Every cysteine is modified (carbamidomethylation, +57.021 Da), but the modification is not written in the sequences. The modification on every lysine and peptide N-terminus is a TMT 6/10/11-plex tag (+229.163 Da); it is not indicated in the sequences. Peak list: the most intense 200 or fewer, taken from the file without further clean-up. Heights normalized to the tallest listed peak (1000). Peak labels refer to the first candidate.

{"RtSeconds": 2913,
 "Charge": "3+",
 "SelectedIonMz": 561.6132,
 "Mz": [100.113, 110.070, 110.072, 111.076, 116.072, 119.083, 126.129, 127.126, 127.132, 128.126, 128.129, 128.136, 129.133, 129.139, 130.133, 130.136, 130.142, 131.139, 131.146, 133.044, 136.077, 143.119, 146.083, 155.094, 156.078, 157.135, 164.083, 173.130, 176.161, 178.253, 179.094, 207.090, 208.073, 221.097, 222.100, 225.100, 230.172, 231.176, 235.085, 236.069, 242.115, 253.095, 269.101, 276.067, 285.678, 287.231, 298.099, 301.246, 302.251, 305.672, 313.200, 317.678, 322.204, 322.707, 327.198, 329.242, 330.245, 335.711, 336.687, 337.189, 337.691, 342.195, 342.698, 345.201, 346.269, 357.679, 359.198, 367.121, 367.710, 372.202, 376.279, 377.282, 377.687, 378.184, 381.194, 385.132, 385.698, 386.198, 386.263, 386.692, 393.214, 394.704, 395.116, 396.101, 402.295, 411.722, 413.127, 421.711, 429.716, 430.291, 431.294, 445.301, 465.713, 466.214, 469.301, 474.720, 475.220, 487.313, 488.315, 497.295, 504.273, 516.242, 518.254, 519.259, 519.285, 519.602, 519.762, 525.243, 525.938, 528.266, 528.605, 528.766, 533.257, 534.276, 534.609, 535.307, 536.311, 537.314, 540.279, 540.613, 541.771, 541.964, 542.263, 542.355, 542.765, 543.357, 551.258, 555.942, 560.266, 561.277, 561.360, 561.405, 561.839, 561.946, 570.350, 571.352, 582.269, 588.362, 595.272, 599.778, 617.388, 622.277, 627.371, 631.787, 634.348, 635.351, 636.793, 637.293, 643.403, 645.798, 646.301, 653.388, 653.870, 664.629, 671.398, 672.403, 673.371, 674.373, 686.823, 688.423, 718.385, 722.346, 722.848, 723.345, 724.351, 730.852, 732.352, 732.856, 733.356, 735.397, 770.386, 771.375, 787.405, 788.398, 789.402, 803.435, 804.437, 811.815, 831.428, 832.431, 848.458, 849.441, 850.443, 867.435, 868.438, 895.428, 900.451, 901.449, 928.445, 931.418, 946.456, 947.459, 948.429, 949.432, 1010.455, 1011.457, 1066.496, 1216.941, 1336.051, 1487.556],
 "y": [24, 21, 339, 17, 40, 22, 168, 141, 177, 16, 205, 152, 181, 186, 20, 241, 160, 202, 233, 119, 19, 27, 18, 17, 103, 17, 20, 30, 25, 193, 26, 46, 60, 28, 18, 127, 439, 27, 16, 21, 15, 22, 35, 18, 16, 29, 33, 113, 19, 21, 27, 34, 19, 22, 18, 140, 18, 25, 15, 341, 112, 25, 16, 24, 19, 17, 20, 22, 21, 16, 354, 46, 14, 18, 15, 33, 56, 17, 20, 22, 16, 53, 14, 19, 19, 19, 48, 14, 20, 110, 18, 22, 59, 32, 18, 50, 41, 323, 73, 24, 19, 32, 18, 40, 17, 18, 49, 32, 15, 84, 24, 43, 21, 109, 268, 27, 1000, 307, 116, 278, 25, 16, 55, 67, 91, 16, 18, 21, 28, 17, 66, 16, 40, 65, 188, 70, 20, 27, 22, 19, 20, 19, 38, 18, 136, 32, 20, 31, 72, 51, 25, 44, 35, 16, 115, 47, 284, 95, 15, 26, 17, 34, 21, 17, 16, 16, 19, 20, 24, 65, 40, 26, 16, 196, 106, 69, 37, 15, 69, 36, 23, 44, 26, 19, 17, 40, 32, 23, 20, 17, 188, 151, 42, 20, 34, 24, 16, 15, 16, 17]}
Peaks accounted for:
376.28  y1
536.31  y2
673.37  y3
337.19  y3^2
788.40  y4
394.70  y4^2
948.43  y5
474.72  y5^2
525.24  y6^2
329.24  b1
430.29  b2
487.31  b3
634.35  b4
735.40  b5
895.43  b6
1010.46  b7
519.29  y2-NH3
770.39  y4-H2O
771.38  y4-NH3
516.24  y6-H2O^2
469.30  b3-H2O
570.35  b4-CH4SO
671.40  b5-CH4SO
831.43  b6-CH4SO
946.46  b7-CH4SO
301.25  a1
402.30  a2
867.44  a6
540.28  precursor-CH4SO^3
555.94  precursor-NH3^3
225.10  internal N(deam)H-CO
253.10  internal N(deam)H
276.07  internal CN(deam)
298.10  internal HC
413.13  internal CN(deam)H
110.07  imm H
133.04  imm C(cam)
230.17  intact tag
126.13  reporter
127.13  reporter
127.13  reporter
128.13  reporter
128.13  reporter
128.14  reporter
129.13  reporter
129.14  reporter
130.13  reporter
130.14  reporter
130.14  reporter
131.14  reporter
131.15  reporter
111.08  imm H isotope
231.18  intact tag isotope
302.25  a1 isotope
330.25  b1 isotope
337.69  y3^2 isotope
377.28  y1 isotope
431.29  b2 isotope
475.22  y5^2 isotope
488.32  b3 isotope
537.31  y2 isotope
571.35  b4-CH4SO isotope
635.35  b4 isotope
672.40  b5-CH4SO isotope
674.37  y3 isotope
789.40  y4 isotope
832.43  b6-CH4SO isotope
868.44  a6 isotope
947.46  b7-CH4SO isotope
949.43  y5 isotope
1011.46  b7 isotope
Assignment: VTGM(ox)TCN(deam)HCK
ID confidence: firm
Mods: oxidation on M4 and deamidation on N7
Formula: C62[13C]8H117N17[15N]2O22S3
Precursor error: +11.0 ppm
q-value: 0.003
Protein match: Copper ion binding protein (Dhaf_3726, B8FRI2)
Taxon: Desulfitobacterium hafniense
Precursor neutral mass: 1681.818 Da

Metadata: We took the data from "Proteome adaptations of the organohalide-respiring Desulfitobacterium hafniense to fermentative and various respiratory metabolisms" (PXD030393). The analysed material came from Desulfitobacterium hafniense DCB-2. Peptides were produced with trypsin as the protease. The instrument was Orbitrap Fusion Lumos, and the fragmentation method was HCD.